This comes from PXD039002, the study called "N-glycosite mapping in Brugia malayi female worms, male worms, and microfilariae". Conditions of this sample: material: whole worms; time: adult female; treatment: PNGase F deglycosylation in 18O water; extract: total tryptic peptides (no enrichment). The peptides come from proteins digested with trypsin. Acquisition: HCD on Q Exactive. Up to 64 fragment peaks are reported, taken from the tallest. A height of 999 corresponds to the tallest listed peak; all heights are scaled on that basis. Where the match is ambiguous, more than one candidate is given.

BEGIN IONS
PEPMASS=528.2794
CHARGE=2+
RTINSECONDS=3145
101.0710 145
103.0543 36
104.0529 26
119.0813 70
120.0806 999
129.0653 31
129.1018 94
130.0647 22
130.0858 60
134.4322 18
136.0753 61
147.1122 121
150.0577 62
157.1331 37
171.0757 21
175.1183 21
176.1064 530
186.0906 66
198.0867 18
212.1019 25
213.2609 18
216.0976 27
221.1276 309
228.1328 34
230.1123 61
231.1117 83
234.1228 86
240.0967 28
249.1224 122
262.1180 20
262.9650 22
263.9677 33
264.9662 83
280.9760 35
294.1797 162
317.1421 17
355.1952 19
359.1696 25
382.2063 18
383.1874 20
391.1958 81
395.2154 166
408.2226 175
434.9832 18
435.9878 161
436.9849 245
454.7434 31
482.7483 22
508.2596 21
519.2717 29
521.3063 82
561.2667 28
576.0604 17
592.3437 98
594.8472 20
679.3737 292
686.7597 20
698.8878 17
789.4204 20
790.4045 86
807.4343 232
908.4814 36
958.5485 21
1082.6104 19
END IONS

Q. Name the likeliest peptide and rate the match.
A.
1. FTQSAINFK (99%)

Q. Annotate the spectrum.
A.
* 101.0710 = immonium Q
* 120.0806 = immonium F
* 129.1018 = y1-H2O
* 130.0858 = y1-NH3
* 147.1122 = y1
* 198.0867 = int(QS-H2O)
* 212.1019 = int(TQ-H2O)
* 216.0976 = int(QS)
* 221.1276 = a2
* 228.1328 = int(IN)
* 230.1123 = int(TQ)
* 231.1117 = b2-H2O
* 234.1228 = int(NF-CO)
* 249.1224 = b2
* 262.1180 = int(NF)
* 294.1797 = y2
* 317.1421 = int(TQS)
* 359.1696 = b3-H2O
* 391.1958 = y3-NH3
* 395.2154 = y7-H2O²⁺
* 408.2226 = y3
* 454.7434 = y8²⁺
* 519.2717 = parent-H2O²⁺
* 521.3063 = y4
* 592.3437 = y5
* 679.3737 = y6
* 789.4204 = y7-H2O
* 790.4045 = y7-NH3
* 807.4343 = y7
* 908.4814 = y8

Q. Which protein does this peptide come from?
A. ATP synthase subunit d, mitochondrial (Bma-atp-5, A0A0J9XXH7), residues 6 to 14.

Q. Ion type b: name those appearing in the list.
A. b2.

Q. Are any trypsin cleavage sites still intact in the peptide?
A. No, none.

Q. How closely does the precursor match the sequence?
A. The calculated m/z comes out at 528.2796, for an error of -0.5 ppm.